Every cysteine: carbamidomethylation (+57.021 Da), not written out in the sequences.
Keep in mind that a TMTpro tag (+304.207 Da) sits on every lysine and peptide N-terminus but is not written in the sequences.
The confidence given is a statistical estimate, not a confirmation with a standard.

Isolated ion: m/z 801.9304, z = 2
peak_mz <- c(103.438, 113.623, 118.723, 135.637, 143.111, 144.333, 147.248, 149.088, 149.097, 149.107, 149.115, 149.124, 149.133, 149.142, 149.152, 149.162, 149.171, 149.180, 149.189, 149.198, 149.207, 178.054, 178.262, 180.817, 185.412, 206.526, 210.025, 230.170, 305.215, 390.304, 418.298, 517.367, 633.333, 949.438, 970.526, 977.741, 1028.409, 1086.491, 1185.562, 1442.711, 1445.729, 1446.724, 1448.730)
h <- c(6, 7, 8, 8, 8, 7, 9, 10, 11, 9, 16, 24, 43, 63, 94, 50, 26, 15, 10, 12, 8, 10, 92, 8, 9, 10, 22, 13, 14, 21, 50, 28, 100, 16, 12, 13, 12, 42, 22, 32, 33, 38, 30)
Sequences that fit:
1. LVHSNDGTQTAR | 90%
Modified residues: only the fixed ones | Chemical formula: C60[13C]7H112N20[15N]2O23 | Precursor mass error: +1.0 ppm | Explained intensity: 29% | Backbone bonds with an ion: 4 of 11 | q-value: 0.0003 | Protein: Smoothelin (Smtn, Q921U8) | Species: Mus musculus | Neutral mass: 1601.846 Da | Stretches of unproven order: S4-D6, G7-R12
Interpreted peaks: 305.215 (tag ion); 390.304 (a1); 418.298 (b1); 517.367 (b2); 633.333 (y6); 949.438 (y9); 970.526 (b6); 1086.491 (y10); 1185.562 (y11)

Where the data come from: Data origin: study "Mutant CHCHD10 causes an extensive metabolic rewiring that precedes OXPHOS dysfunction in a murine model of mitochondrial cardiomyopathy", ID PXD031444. organism=Mus musculus. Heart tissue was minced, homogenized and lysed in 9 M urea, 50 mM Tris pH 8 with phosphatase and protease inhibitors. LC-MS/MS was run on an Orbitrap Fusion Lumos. Sample conditions: material: heart. Protease used: trypsin. Instrument used: Orbitrap Fusion Lumos. Fragmentation used: HCD.